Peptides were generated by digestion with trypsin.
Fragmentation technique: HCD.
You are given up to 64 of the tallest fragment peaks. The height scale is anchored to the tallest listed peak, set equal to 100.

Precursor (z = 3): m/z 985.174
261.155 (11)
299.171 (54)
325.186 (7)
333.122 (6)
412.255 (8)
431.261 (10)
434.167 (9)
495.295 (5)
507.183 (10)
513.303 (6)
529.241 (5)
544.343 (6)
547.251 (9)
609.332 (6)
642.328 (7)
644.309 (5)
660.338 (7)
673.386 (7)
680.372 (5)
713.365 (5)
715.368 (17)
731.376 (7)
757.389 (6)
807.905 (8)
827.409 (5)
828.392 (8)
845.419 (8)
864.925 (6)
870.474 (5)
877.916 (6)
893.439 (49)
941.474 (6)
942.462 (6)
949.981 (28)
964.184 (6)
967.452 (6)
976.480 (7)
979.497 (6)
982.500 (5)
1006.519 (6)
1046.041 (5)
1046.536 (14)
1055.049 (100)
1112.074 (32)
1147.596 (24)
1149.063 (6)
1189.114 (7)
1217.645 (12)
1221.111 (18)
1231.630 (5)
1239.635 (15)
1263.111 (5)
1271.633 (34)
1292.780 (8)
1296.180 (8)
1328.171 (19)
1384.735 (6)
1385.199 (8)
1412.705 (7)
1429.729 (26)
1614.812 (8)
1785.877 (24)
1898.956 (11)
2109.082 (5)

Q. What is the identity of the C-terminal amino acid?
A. Lysine, K.

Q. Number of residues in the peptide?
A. 29 residues in total.

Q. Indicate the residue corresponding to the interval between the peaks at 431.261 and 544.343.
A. gap=113.082; residue=leucine or isoleucine (L/I); residue mass=113.084

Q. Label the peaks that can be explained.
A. 261.16 = y2 +NK, 431.26 = y4 +GL, 544.34 = y5 +L, 673.39 = y6 +E, 1217.65 = y11, 609.33 = y11²⁺, 1429.73 = y13 +PD, 715.37 = y13²⁺, 1614.81 = y16 +GGA, 807.91 = y16²⁺, 864.93 = y17²⁺ +N, 1785.88 = y18 +G, 893.44 = y18²⁺, 1898.96 = y19 +I, 949.98 = y19²⁺, 1006.52 = y20²⁺ +I, 2109.08 = y21 +P, 1055.05 = y21²⁺, 1112.07 = y22²⁺ +N, 1147.60 = y23²⁺ +A, 1221.11 = y24²⁺ +M[Oxidation], 1271.63 = y25²⁺ +T, 1328.17 = y26²⁺ +L, 299.17 = b3 +GQI, 412.26 = b4 +L, 513.30 = b5 +T, 660.34 = b6 +M[Oxidation], 731.38 = b7 +A, 845.42 = b8 +N, 942.46 = b9 +P, 1412.71 = y13-NH3, 941.47 = y19-NH3²⁺, 1046.04 = y21-H2O²⁺, 1046.54 = y21-NH3²⁺, 1189.11 = y24-CH4SO²⁺, 1239.64 = y25-CH4SO²⁺, 1263.11 = y25-NH3²⁺, 1296.18 = y26-CH4SO²⁺, 495.30 = b5-H2O, 642.33 = b6-H2O, 713.37 = b7-H2O, 827.41 = b8-H2O, 828.39 = b8-NH3, 979.50 = precursor-NH3³⁺, 325.19 = int(NPI), 333.12 = int(M[Oxidation]AN), 434.17 = int(TM[Oxidation]AN)

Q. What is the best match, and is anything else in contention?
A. GQILTM[Oxidation]ANPIIGNGGAPDTTARDELGLNK
Chance of being right: 99%
Next best: none found

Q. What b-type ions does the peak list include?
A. b3, b4, b5, b6, b7, b8 and b9.